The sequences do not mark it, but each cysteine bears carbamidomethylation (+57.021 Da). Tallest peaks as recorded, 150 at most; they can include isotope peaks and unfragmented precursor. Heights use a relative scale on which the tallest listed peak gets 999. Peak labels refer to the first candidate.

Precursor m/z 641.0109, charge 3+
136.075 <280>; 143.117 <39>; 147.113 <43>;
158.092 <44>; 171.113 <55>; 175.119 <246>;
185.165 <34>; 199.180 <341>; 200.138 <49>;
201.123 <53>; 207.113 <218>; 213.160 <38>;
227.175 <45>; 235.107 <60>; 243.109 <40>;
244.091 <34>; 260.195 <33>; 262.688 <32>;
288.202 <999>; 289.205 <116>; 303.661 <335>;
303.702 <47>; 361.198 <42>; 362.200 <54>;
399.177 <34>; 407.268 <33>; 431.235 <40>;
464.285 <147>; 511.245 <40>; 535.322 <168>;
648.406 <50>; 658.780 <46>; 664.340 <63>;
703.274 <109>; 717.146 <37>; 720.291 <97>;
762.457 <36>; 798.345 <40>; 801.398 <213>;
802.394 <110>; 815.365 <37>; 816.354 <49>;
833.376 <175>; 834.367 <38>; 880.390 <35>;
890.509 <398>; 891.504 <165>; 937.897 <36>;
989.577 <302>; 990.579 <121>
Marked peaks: 147.113 y(1), 260.195 y(2), 407.268 y(3), 464.285 y(4), 535.322 y(5), 648.406 y(6), 762.457 y(7), 890.509 y(9), 989.577 y(10), 235.107 b(2), 720.291 b(7), 833.376 b(8), 703.274 b(7)-NH3, 815.365 b(8)-H2O, 816.354 b(8)-NH3, 207.113 a(2), 243.109 internal GAN, 891.504 y(9) isotope, 990.579 y(10) isotope
Proposed peptide: SFGQEGNLVVGANIAGFLK - 0.99
Modified residues: none
Chemical formula: C87H137N23O26
Monoisotopic mass: 1920.0105 Da
Error: +0.2 ppm
Bond coverage: 12 of 18
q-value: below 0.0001
Stretches of unproven order: S1-F2, G3-N7, G11-A12

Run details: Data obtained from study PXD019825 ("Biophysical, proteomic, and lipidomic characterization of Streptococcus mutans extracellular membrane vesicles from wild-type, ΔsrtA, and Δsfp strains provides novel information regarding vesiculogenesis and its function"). Source organism: Streptococcus mutans serotype C. The sample: material: cytoplasmic membrane; medium: Terleckyj defined medium; genotype: wild type. Enzymatic digestion was performed using trypsin. Instrument of acquisition: Q Exactive HF.